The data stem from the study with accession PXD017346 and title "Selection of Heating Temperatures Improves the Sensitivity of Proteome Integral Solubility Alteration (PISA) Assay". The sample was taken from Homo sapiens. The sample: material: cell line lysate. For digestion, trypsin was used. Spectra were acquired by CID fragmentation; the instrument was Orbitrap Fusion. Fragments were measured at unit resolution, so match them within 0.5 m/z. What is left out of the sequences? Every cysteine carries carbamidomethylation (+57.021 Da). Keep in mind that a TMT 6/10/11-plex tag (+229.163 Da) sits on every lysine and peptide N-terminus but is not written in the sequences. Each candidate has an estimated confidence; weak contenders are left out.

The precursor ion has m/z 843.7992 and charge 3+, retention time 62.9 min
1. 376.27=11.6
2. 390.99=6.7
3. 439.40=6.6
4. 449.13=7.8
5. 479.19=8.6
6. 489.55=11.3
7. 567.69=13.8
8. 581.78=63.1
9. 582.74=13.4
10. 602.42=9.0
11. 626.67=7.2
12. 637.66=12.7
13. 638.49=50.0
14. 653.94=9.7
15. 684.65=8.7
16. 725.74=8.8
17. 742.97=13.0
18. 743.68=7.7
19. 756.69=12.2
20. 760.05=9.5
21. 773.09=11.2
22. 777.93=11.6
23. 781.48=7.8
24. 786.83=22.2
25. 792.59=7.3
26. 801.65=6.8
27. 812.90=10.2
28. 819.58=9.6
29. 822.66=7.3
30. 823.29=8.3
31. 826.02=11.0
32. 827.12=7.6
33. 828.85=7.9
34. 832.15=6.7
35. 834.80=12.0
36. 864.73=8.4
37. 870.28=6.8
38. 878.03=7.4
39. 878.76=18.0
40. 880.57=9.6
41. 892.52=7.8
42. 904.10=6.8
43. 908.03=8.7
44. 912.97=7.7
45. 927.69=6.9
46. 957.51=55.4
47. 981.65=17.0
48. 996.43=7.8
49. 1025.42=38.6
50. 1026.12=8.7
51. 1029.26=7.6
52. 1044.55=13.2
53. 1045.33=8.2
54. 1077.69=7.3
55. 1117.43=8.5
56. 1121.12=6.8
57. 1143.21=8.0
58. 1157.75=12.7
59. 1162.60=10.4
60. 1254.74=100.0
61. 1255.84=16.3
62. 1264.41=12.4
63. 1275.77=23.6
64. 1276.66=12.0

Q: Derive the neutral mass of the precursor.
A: (m/z − 1.00728) × 3 = 2528.376 Da.

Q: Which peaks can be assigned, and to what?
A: y1 +K at 376.27, y2 +L at 489.55, y3 +L at 602.42, y6 +PEE at 957.51, y7 +S at 1044.55, y8 +L at 1157.75, y9 +P at 1254.74, y10^2 +L at 684.65, b6 at 1025.42, b7 +H at 1162.60, b7^2 at 581.78, b8 +L at 1275.77, b8^2 at 638.49, b10^2 +PL at 743.68, b11^2 +S at 786.83, b16^2 at 1077.69, b11-H2O^2 at 777.93, y9 iso1 at 1255.84, b8 iso1 at 1276.66

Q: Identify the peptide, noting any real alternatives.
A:
#1 PQMYEFHLPLSPEELLK (prob. 0.99)

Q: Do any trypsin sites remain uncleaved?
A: Zero missed sites.

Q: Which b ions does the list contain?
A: b6, b7, b8, b10, b11 and b16.

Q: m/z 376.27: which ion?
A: At m/z 376.27 the ion is y1, which denotes the last residue (K), charge 1+.

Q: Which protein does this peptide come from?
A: Condensin complex subunit 1 (NCAPD2, Q15021), residues 3 to 19.